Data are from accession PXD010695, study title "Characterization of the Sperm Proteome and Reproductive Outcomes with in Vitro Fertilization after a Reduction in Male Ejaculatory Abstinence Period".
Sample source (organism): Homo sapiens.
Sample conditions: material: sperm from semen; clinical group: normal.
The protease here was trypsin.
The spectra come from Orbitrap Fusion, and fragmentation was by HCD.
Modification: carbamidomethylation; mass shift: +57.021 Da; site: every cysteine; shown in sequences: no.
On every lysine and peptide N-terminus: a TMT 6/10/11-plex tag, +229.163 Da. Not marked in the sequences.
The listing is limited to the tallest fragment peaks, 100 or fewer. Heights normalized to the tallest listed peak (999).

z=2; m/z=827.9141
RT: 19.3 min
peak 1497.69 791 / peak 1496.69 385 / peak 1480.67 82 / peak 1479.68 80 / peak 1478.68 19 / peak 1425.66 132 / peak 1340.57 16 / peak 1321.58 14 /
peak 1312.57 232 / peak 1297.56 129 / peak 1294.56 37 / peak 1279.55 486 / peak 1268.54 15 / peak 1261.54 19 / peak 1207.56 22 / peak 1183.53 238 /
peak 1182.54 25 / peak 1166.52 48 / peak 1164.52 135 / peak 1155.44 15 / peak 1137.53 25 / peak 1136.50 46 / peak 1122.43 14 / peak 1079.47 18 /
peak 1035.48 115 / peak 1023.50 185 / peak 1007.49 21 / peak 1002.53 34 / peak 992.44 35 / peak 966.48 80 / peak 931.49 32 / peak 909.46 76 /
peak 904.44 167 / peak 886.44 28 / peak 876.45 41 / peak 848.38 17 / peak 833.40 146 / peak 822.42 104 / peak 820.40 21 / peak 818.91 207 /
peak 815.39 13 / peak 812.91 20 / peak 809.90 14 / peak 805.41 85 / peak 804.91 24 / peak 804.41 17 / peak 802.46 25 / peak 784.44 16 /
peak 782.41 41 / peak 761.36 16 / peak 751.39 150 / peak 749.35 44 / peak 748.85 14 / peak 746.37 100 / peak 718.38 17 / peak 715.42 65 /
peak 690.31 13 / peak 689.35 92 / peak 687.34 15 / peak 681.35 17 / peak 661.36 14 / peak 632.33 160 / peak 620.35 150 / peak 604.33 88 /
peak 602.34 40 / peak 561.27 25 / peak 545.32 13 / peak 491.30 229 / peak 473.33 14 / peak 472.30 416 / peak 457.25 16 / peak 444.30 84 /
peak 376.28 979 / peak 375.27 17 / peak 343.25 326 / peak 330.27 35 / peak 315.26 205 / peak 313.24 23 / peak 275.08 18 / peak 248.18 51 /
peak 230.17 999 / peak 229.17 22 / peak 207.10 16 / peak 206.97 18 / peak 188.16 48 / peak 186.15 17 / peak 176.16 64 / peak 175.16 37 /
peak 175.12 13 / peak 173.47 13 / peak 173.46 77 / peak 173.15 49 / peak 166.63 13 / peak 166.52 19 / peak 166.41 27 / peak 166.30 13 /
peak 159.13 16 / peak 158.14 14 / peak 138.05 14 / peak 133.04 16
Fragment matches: 230.17 (cleaved tag) | 376.28 (y(1)) | 1279.55 (b(10)) | 472.30 (b(2)) | 343.25 (b(1)) | 1183.53 (y(9)) | 1312.57 (y(10)) | 491.30 (y(2)) | 818.91 (precursor-H2O^2+) | 315.26 (a(1)) | 1023.50 (y(8)) | 904.44 (b(7)) | 632.33 (b(3)) | 620.35 (y(3)) | 751.39 (y(4)) | 833.40 (b(6)) | 1164.52 (b(9)) | 1035.48 (b(8)) | 822.42 (y(5)) | 746.37 (b(5)) | 689.35 (b(4)) | 604.33 (a(3)) | 805.41 (a(6)) | 444.30 (a(2)) | 966.48 (y(7)) | 909.46 (y(6)) | 876.45 (a(7)) | 602.34 (y(3)-H2O) | 1294.56 (y(10)-H2O) | 886.44 (b(7)-H2O) | 1007.49 (a(8)) | 1261.54 (b(10)-H2O) | 275.08 (internal CGG) | 804.41 (y(5)-H2O) | 718.38 (a(5)) | 133.04 (imm. C(cam)) | 661.36 (a(4)) | 815.39 (b(6)-H2O)
Ranking: {"LECGGSAMEDK": "firm"}
Modified residues: only the fixed ones
Calculated monoisotopic mass: 1653.8108 Da
Error: +1.7 ppm
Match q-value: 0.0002
Protein: Retinaldehyde dehydrogenase 3 (ALDH1A3, P47895)
Precursor neutral mass: 1653.814 Da